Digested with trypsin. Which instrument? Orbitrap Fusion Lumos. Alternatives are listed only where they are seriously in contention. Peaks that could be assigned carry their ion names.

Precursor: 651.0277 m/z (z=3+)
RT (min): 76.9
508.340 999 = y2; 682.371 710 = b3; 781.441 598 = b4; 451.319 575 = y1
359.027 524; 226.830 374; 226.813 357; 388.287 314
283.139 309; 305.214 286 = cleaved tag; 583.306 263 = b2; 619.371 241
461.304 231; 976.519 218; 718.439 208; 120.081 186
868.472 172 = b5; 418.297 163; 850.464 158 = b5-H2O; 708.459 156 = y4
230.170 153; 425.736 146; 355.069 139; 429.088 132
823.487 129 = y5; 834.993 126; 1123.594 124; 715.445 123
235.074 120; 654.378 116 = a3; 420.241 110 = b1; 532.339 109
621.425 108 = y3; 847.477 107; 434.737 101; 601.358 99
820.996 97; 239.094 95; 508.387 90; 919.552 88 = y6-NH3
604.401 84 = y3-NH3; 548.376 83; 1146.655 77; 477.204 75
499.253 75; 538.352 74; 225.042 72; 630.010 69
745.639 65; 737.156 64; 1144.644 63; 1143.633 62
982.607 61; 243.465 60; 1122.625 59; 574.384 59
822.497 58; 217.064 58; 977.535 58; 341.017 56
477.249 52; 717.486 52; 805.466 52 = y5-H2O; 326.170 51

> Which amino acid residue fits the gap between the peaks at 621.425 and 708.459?
Spacing 87.034 -> serine (S), residue mass 87.032.

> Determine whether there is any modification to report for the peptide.
Yes - a TMTpro tag on the N-terminus, oxidation on M6 and a TMTpro tag on K12.

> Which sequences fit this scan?
#1 (+304.21)-DYVVSM(+15.99)LDSLGK(+304.21) | almost certain, 99%

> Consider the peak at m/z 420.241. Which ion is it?
Ion b1 is the peak at m/z 420.241: the first residue (D), charge 1+.

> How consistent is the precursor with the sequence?
Calc. m/z 651.0282, error -0.8 ppm.

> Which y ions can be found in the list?
y1, y2, y3, y4 and y5.